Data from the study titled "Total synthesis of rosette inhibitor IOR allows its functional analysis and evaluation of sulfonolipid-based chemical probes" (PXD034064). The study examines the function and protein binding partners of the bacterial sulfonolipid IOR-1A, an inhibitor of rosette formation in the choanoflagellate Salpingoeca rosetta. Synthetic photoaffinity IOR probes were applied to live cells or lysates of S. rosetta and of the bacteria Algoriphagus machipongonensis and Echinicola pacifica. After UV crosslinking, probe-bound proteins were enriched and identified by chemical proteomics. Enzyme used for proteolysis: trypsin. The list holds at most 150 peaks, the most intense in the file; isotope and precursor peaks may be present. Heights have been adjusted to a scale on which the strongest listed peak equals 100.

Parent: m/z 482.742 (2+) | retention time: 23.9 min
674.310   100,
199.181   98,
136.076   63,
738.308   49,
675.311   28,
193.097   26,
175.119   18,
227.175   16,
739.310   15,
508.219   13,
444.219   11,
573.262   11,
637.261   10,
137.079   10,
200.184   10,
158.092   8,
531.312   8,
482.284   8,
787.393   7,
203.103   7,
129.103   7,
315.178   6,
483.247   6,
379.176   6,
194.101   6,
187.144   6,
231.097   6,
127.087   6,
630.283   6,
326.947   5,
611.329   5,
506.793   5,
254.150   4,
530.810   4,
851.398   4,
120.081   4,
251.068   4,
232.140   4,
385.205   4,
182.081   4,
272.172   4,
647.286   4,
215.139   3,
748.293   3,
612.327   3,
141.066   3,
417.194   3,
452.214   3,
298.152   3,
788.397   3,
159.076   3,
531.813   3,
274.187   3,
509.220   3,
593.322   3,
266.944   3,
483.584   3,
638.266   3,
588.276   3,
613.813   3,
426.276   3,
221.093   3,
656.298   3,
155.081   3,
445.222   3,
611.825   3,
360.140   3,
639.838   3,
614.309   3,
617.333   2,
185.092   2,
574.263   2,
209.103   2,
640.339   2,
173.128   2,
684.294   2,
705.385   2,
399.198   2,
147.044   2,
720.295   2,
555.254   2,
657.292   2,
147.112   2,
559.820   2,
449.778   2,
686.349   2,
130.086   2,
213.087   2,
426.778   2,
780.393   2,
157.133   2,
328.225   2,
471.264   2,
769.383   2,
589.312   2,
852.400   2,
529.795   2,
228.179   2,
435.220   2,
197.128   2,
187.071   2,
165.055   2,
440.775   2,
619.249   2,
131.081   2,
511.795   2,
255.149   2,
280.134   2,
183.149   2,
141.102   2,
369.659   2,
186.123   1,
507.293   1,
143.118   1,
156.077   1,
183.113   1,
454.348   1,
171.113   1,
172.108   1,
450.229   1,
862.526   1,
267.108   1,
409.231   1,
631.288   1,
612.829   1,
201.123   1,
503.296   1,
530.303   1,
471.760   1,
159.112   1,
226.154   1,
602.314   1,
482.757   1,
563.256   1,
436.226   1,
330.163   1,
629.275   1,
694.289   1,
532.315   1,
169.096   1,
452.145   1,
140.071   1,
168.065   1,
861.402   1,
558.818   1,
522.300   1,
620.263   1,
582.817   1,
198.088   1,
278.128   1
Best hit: LITEEM[Oxidation]GR
Estimated confidence: 99%
Modified residues: oxidation on M6
Elemental formula: C39H69N11O15S
Source protein: Small ribosomal subunit protein eS1 (PTSG_09619, F2ULI5)
Order taken from the database: none
Annotation: 175.119 -> y1 | 232.140 -> y2 | 379.176 -> y3 | 508.219 -> y4 | 637.261 -> y5 | 738.308 -> y6 | 369.659 -> y6++ | 851.398 -> y7 | 227.175 -> b2 | 328.225 -> b3 | 158.092 -> y1-NH3 | 315.178 -> y3-CH4SO | 444.219 -> y4-CH4SO | 573.262 -> y5-CH4SO | 619.249 -> y5-H2O | 674.310 -> y6-CH4SO | 720.295 -> y6-H2O | 787.393 -> y7-CH4SO | 417.194 -> y7-H2O++ | 199.181 -> a2 | 360.140 -> int TEE | 200.184 -> a2 13C | 228.179 -> b2 13C | 445.222 -> y4-CH4SO 13C | 509.220 -> y4 13C | 574.263 -> y5-CH4SO 13C | 638.266 -> y5 13C | 675.311 -> y6-CH4SO 13C | 739.310 -> y6 13C | 788.397 -> y7-CH4SO 13C | 852.400 -> y7 13C